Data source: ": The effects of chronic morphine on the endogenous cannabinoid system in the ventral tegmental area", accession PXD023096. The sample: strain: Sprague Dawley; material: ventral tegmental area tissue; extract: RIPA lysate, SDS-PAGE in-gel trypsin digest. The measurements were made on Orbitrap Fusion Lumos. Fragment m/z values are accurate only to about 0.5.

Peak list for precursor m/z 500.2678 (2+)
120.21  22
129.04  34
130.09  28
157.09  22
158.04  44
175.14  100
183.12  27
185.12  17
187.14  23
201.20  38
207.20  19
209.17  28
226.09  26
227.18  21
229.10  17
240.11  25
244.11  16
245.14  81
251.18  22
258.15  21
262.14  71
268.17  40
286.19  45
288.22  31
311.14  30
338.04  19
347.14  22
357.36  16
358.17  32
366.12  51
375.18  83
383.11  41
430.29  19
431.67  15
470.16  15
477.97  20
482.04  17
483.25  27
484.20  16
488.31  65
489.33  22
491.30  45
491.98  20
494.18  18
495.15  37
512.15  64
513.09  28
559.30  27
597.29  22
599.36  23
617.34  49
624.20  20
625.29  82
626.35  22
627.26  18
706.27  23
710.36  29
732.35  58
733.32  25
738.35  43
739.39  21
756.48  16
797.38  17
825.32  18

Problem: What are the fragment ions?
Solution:
175.14 y1
262.14 y2
375.18 y3
488.31 y4
617.34 y5
732.35 y6
268.17 b2
383.11 b3
512.15 b4
625.29 b5
738.35 b6
825.32 b7
157.09 y1-H2O
244.11 y2-H2O
599.36 y5-H2O
251.18 b2-NH3
366.12 b3-NH3
494.18 b4-H2O
240.11 a2
597.29 a5
245.14 y4++ or y2-NH3
491.30 prec-H2O++
489.33 y4 M+1
513.09 b4 M+1
626.35 b5 M+1
733.32 y6 M+1
739.39 b6 M+1

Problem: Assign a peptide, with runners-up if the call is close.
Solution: (-nh3)-QRDELLSR (confident)